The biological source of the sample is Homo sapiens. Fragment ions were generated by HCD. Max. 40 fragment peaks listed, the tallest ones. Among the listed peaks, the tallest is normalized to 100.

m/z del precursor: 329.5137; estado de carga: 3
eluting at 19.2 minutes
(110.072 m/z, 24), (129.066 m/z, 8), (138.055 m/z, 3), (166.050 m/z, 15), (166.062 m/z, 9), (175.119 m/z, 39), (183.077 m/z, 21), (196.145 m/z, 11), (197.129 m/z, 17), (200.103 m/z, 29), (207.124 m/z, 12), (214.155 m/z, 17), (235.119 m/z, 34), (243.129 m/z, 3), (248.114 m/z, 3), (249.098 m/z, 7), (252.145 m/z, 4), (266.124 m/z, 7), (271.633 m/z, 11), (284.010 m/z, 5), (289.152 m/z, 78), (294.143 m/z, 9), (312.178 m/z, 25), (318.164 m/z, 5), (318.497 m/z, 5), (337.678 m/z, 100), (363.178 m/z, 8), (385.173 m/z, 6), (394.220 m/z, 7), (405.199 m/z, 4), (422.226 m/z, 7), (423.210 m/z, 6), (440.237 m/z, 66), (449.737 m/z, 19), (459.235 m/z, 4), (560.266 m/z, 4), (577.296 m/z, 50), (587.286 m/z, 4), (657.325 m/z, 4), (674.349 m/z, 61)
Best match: AQIPHQHR (secure, 99%)
Elemental formula: C42H67N17O11 | Monoisotopic mass: 985.5206 Da | Matched intensity: 80% | Protein match: Hepatocyte growth factor-like protein (MST1, P26927) | Neutral mass: 985.519 Da
Matched peaks: 110.072 is imm H; 175.119 is y1; 183.077 is b2-NH3; 200.103 is b2; 207.124 is int PH-CO; 235.119 is int PH; 266.124 is int HQ; 289.152 is y4²⁺; 312.178 is y2; 337.678 is y5²⁺; 363.178 is int PHQ; 394.220 is y6²⁺; 422.226 is y3-H2O; 423.210 is y3-NH3; 440.237 is y3; 449.737 is y7-NH3²⁺; 560.266 is y4-NH3; 577.296 is y4; 657.325 is y5-NH3; 674.349 is y5